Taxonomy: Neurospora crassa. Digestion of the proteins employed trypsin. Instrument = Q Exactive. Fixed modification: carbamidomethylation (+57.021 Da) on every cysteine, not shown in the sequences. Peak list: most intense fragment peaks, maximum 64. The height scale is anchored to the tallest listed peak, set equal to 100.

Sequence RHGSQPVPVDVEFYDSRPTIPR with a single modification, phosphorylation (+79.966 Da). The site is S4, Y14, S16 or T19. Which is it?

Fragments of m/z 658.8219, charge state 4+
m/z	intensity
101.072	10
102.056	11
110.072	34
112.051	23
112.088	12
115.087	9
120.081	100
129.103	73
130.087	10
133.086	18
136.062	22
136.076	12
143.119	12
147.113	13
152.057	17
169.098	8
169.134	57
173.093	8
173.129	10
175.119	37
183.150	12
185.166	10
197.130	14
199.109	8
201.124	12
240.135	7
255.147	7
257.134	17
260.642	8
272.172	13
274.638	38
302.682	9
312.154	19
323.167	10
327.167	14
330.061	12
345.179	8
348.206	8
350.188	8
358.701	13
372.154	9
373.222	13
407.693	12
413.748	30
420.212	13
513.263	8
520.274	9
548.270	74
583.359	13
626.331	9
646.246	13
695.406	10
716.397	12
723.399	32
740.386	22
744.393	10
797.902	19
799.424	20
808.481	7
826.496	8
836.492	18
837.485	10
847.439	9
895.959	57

The site is S4: RHGS(ph)QPVPVDVEFYDSRPTIPR. Localization to S4 is in line with y12²⁺ at 740.386, y13²⁺ at 797.902 and y15²⁺ at 895.959; localization to Y14 is not. y7²⁺ at 413.748, y12²⁺ at 740.386 and y15²⁺ at 895.959 can be explained by S4 but not by S16. Checked against y7²⁺ at 413.748, y12²⁺ at 740.386 and y15²⁺ at 895.959: S4 fits, no fit for T19.

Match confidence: almost certain, 99%
Interpreted peaks:
m/z 101.072: imm(Q)
m/z 102.056: imm(E)
m/z 110.072: imm(H)
m/z 112.088: imm(R-NH3)
m/z 120.081: imm(F)
m/z 136.076: imm(Y)
m/z 169.134: int(PV-CO)
m/z 175.119: y1
m/z 197.130: int(PV)
m/z 199.109: int(PT)
m/z 255.147: y2-NH3
m/z 272.172: y2
m/z 274.638: b5-H3PO4²⁺
m/z 312.154: int(PVD)
m/z 323.167: b6-H3PO4²⁺
m/z 372.154: b6²⁺
m/z 413.748: y7²⁺
m/z 420.212: b4-H3PO4
m/z 548.270: b5-H3PO4
m/z 583.359: y5
m/z 626.331: y10²⁺
m/z 646.246: b5
m/z 740.386: y12²⁺
m/z 744.393: b7-H3PO4
m/z 797.902: y13²⁺
m/z 808.481: y7-H2O
m/z 826.496: y7
m/z 847.439: y14²⁺
m/z 895.959: y15²⁺